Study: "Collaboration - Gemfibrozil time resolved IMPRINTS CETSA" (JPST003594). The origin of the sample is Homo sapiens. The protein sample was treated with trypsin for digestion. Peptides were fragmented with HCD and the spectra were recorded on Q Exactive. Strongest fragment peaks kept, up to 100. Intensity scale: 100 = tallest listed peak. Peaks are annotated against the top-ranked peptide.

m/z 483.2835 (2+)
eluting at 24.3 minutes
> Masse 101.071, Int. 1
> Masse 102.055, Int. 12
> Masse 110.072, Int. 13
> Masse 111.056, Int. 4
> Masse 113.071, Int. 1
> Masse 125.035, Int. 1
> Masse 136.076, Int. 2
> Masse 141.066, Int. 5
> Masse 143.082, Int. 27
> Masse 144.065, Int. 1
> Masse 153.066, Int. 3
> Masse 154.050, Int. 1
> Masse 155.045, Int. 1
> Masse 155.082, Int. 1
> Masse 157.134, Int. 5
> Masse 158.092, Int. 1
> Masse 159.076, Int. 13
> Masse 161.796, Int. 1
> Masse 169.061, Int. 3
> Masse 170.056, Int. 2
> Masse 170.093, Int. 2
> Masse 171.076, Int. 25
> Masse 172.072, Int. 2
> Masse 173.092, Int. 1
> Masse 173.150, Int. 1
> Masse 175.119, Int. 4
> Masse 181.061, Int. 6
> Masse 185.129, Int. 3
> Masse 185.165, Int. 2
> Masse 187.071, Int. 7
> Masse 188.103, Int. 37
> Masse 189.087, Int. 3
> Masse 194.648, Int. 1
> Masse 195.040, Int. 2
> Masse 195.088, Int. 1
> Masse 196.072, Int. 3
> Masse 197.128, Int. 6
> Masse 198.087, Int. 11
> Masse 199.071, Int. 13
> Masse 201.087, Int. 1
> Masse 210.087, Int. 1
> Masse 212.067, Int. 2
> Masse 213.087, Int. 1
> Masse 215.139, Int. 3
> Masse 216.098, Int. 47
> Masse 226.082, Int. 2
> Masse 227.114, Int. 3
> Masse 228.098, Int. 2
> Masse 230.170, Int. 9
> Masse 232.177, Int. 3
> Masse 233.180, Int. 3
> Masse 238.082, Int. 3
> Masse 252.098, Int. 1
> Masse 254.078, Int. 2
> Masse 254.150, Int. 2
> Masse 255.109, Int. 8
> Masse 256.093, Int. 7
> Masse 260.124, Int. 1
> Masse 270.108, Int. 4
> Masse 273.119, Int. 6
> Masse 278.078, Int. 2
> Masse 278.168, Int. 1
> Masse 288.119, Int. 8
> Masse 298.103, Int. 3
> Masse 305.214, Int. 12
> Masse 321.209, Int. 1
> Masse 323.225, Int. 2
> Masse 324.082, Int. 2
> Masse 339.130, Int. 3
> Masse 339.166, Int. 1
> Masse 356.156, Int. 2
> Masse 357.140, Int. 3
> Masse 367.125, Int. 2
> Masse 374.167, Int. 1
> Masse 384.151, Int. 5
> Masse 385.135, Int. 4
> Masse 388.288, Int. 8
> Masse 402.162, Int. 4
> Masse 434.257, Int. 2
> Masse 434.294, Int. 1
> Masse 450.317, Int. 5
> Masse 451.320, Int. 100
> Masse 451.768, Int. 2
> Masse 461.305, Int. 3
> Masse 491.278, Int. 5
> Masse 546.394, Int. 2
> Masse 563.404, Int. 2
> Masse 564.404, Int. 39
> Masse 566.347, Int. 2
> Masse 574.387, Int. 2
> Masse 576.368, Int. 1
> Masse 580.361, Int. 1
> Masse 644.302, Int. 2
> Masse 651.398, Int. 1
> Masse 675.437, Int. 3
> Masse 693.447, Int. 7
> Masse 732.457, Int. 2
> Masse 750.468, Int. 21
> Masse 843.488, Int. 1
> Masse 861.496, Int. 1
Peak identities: 102.055 -> imm E, 141.066 -> b2-H2O, 159.076 -> b2, 169.061 -> internal-GE-H2O, 187.071 -> internal-GE, 188.103 -> a3, 198.087 -> b3-H2O, 216.098 -> b3, 255.109 -> b4-H2O, 273.119 -> b4, 305.214 -> whole tag, 374.167 -> a5, 384.151 -> b5-H2O, 402.162 -> b5, 434.294 -> y1-NH3, 451.320 -> y1, 546.394 -> y2-H2O, 564.404 -> y2, 675.437 -> y3-H2O, 693.447 -> y3, 732.457 -> y4-H2O, 750.468 -> y4
Peptide call: ASGGEIK(+304.21) (probable, 95%)
Chemical formula: C35[13C]7H73N9[15N]2O14
Monoisotopic mass: 964.5514 Da
Explained intensity: 56%
Bond coverage: 5 of 6
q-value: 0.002
Protein's organism: Homo sapiens
Observed mass: 964.552 Da